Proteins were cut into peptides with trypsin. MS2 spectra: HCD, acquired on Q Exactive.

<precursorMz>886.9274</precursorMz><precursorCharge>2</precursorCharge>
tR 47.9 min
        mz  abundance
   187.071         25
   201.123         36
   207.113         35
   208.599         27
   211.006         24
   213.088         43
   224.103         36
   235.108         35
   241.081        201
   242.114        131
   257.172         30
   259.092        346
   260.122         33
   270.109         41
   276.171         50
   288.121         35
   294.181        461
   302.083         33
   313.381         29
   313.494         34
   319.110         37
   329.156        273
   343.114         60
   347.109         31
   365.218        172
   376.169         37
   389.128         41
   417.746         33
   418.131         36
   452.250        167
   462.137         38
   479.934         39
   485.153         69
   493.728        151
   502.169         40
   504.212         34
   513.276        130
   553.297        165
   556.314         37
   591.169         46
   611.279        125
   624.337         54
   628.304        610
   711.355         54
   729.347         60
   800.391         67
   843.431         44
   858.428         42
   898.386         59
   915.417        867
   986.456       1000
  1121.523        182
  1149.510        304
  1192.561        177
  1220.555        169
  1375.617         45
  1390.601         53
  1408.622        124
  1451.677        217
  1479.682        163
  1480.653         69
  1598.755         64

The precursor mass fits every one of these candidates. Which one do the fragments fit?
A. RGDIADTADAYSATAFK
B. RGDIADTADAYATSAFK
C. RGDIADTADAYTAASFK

Choice B (RGDIADTADAYATSAFK). In terms of matched b and y ions, the counts are 15 for A, 18 for B and 14 for C.

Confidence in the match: secure
Peak labels: 986.456 = b10; 915.417 = b9; 628.304 = b6; 294.181 = y2; 1149.510 = b11; 329.156 = b3; 1451.677 = a15; 1121.523 = a11; 1192.561 = a12; 365.218 = y3; 1220.555 = b12; 452.250 = y4; 553.297 = y5; 1479.682 = b15; 493.728 = b10^2+; 242.114 = internal ATS-H2O; 513.276 = b5; 611.279 = b6-NH3; 1408.622 = b14; 800.391 = b8; 1598.755 = y16-H2O; 729.347 = b7; 898.386 = b9-NH3; 624.337 = y6; 1390.601 = b14-H2O; 276.171 = y2-H2O; 858.428 = y8; 270.109 = internal ADT-H2O; 235.108 = internal AY; 288.121 = internal ADT; 207.113 = internal AY-CO; 260.122 = internal ATS; 187.071 = internal AD